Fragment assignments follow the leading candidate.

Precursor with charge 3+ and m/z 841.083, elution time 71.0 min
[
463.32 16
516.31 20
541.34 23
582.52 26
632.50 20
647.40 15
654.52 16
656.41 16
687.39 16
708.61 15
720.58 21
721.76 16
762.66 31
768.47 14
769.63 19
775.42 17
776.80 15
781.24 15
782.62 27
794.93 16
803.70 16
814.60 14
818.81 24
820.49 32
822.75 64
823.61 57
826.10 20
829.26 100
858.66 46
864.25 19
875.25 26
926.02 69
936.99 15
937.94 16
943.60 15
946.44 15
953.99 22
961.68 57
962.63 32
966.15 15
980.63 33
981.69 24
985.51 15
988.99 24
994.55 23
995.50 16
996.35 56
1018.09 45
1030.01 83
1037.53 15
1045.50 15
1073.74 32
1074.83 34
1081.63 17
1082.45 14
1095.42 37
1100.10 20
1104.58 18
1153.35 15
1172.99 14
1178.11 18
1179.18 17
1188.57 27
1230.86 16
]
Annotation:
y5: 463.32
y7 +LA: 647.40
y10 +GEM(+15.99): 980.63
y11 +T: 1081.63
y13^2 +ET: 656.41
b6: 582.52
b8 +AE: 782.62
b19^2: 994.55
b20^2 +A: 1030.01
b21^2 +S: 1073.74
b15-H2O^2: 762.66
y10 isotope: 981.69
y11 isotope: 1082.45
Proposed peptide: IGGQILAEDVVDETTGEM(+15.99)LASAGTK, 90%
PTMs: oxidation on M18
Theoretical neutral mass: 2520.2265 Da
Share of listed intensity explained: 21%
Bond coverage: 9 of 24
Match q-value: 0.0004
Protein match: DNA-directed RNA polymerase subunit beta (rpoB, A0A1M5ZRY5)
Species: Butyrivibrio fibrisolvens

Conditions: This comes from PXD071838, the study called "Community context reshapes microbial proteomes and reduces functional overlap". The proteins had been digested by trypsin. How were the ions fragmented? By CID. MS2 resolution: low (0.5 m/z tolerance).